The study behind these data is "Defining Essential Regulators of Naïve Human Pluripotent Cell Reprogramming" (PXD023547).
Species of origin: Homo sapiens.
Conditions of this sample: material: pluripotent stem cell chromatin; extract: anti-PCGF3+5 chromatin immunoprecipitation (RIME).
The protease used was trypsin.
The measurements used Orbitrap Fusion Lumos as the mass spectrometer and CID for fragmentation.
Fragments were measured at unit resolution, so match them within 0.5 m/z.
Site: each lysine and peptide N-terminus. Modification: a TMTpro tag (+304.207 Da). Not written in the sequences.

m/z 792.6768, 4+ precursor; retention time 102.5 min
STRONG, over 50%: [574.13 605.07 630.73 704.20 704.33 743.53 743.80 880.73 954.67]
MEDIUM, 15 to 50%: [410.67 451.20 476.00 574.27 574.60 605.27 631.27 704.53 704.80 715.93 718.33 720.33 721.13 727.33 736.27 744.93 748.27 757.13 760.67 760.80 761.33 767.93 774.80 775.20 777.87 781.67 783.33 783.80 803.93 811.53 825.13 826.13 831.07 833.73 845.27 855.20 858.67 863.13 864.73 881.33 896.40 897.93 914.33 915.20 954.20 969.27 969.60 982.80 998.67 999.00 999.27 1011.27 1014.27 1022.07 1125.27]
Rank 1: DLGMVVDLIFLNTEVSLSQALEDVSR - strong, 90%
PTMs: only the fixed ones; Formula: C133[13C]7H232N32[15N]2O46S; Theoretical neutral mass: 3166.6756 Da; Backbone bonds with an ion: 8 of 25; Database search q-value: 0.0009; From protein: Nuclear receptor coactivator 5 (NCOA5, Q9HCD5); Residues: 222-247; Protein's organism: Homo sapiens; Stretches of unproven order: D1-M4, D7-I9, L11-A20, D23-R26
Matched peaks: 410.67: b(5)++; 476.00: y(4)+; 605.07: y(5)+; 718.33: y(6)+; 721.13: b(4)+; 880.73: y(16)++; 954.67: y(17)++; 1125.27: y(20)++